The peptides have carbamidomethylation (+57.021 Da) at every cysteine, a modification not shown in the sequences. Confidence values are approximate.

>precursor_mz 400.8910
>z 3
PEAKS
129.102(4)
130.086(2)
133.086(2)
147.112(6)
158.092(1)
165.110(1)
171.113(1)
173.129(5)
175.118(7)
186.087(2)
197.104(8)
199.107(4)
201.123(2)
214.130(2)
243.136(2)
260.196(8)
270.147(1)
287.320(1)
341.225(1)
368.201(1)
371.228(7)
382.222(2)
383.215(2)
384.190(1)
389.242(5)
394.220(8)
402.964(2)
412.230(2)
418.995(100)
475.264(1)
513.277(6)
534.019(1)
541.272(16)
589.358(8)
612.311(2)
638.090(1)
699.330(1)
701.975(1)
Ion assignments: 129.102 y1-H2O, 130.086 y1-NH3, 147.112 y1, 197.104 b2-NH3, 214.130 b2, 260.196 y2, 371.228 y3-H2O, 389.242 y3, 394.220 b4-H2O, 412.230 b4, 513.277 a5, 541.272 b5, 589.358 y5, 612.311 b6
Ranked matches:
#1 GRPTEASIELK	99%
Modifications: none | Chemical formula: C51H89N15O18 | Theoretical neutral mass: 1199.6510 Da | Error: +0.1 ppm | Cleavages seen: 7 of 10 | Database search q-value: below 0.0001 | Protein: Protein SDA1 (LOC113492162, A0A7E5VAJ4) | Protein positions: 452-462 | Species: Trichoplusia ni | Stretches of unproven order: G1-R2, P3-T4, S7-I8

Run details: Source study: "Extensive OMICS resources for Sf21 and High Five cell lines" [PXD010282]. Species in the dataset: Spodoptera frugiperda and Trichoplusia ni. The sample: strain: High Five; material: cells; extract: tryptic peptides, high pH reversed-phase prefractionated; method: MaxQuant Andromeda peak list, HCD FTMS. The proteins underwent trypsin digestion. Charge deconvolution was applied to those fragments whose charge was readable.